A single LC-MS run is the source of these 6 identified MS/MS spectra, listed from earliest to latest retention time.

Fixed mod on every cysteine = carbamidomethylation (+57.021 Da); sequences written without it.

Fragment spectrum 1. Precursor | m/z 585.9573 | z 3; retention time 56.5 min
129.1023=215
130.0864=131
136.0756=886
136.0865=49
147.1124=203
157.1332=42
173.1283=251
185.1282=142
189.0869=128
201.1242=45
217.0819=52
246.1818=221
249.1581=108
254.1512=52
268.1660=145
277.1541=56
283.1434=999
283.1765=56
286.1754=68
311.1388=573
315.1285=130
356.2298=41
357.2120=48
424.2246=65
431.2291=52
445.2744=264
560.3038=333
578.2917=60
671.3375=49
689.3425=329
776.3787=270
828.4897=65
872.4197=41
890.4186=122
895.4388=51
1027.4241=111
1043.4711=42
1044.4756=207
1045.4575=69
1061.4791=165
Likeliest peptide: FYIATVGNNSEDAQVK
Conf.: 99%
Mods: none | Formula: C77H118N20O27 | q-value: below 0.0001 | Measured neutral mass: 1754.850 Da
Peak annotations: y_1-H2O 129.1023, y_1-NH3 130.0864, imm(Y) 136.0756, y_1 147.1124, int IA-CO 157.1332, int TV-CO 173.1283, int IA 185.1282, int SE-CO 189.0869, int TV 201.1242, int SE 217.0819, y_2 246.1818, int YI-CO 249.1581, int IAT-H2O 268.1660, int YI 277.1541, a_2 283.1434, int IAT 286.1754, b_2 311.1388, int DAQ 315.1285, y_3-H2O 356.2298, y_3-NH3 357.2120, b_3 424.2246, y_4 445.2744, y_5 560.3038, b_5-H2O 578.2917, y_6-H2O 671.3375, y_6 689.3425, y_7 776.3787, y_8-H2O 872.4197, y_8 890.4186, y_10-H2O 1043.4711, y_10-NH3 1044.4756, y_10 1061.4791

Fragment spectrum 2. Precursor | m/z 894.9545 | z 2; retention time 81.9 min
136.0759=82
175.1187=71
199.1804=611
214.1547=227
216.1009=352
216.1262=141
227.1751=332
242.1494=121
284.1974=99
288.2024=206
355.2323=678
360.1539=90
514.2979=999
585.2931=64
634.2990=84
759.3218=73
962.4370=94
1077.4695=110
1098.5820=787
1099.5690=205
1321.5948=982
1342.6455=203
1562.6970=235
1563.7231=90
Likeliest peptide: IIGYDEPTSALDPELR
Conf.: 90%
Mods: none | Formula: C79H125N19O28 | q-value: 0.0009 | Measured neutral mass: 1787.894 Da
Peak annotations: imm(Y) 136.0759, y_1 175.1187, a_2 199.1804, b_2 227.1751, b_3 284.1974, y_2 288.2024, y_4 514.2979, y_10 1098.5820, y_12 1342.6455

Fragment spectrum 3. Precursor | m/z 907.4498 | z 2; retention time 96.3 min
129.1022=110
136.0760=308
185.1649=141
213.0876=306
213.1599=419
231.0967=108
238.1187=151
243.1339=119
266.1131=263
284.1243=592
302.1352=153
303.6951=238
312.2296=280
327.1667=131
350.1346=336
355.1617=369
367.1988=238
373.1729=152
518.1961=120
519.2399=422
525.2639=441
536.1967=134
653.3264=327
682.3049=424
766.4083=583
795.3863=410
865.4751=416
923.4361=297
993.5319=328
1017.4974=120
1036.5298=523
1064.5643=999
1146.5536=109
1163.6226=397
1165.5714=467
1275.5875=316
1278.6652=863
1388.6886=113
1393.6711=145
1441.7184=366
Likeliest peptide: ETAAYDVAQVLQSAGYK
Conf.: 99%
Mods: none | Formula: C80H124N20O28 | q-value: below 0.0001 | Measured neutral mass: 1812.885 Da
Peak annotations: y_1-H2O 129.1022, imm(Y) 136.0760, int VL-CO 185.1649, b_2-H2O 213.0876, int VL 213.1599, b_2 231.0967, b_3-H2O 284.1243, b_3 302.1352, int AYD 350.1346, b_4-H2O 355.1617, y_3 367.1988, b_4 373.1729, y_5 525.2639, y_6 653.3264, y_7 766.4083, y_8 865.4751, y_9 993.5319, y_10 1064.5643, y_11 1163.6226, y_12 1278.6652, y_13 1441.7184

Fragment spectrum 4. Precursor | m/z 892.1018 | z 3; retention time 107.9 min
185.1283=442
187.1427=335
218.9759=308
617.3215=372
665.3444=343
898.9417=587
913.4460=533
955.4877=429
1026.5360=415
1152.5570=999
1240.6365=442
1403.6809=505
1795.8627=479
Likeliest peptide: ALSTMFDLPASHYDVITFQGAYAR
Conf.: 90%
Mods: none | Formula: C122H180N30O36S | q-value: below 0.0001 | Measured neutral mass: 2673.284 Da
Peak annotations: b_2 185.1283, y_6 665.3444, y_8 913.4460, y_9 1026.5360, y_11 1240.6365, y_12 1403.6809, y_16 1795.8627

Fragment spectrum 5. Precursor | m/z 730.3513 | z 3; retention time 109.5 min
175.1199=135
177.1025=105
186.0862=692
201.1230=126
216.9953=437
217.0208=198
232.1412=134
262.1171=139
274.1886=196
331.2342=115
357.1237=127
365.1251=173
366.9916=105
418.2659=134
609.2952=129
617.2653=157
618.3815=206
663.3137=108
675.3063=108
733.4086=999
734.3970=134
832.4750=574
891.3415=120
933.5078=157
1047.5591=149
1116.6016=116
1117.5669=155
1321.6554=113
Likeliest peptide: ANMGFGICGFSNTVDSLSAIK
Conf.: 90%
Mods: only the fixed ones | Formula: C94H149N25O31S2 | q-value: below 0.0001 | Measured neutral mass: 2188.032 Da
Peak annotations: b_2 186.0862, y_4-NH3^2 201.1230, int GFG 262.1171, y_3 331.2342, b_4-NH3 357.1237, int CGF 365.1251, y_4 418.2659, y_6 618.3815, y_7 733.4086, y_8 832.4750, b_9-NH3 891.3415, y_10 1047.5591, y_11-H2O 1116.6016, y_11-NH3 1117.5669, y_13-NH3 1321.6554

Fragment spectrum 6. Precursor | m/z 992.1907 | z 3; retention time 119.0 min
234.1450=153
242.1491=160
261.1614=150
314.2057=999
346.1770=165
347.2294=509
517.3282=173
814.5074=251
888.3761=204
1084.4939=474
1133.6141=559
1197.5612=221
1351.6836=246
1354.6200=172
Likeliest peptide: TVILPMSEKGEEPVISMGFDSPLAVLSK
Conf.: 90%
Mods: none | Formula: C133H220N30O42S2 | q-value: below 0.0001 | Measured neutral mass: 2973.550 Da
Peak annotations: y_2 234.1450, b_3 314.2057, y_3 347.2294, y_5 517.3282, y_8 814.5074, y_11 1133.6141, y_13 1351.6836

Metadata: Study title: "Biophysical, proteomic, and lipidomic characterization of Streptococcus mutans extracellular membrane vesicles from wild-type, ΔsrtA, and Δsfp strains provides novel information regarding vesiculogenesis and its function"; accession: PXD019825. Sample from Streptococcus mutans serotype C. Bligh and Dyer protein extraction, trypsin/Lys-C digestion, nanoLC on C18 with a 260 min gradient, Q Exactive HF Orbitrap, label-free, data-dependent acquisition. Sample conditions: material: cytoplasmic membrane; medium: Terleckyj defined medium; genotype: sfp deletion. The sample was digested using trypsin. The data come from Q Exactive HF.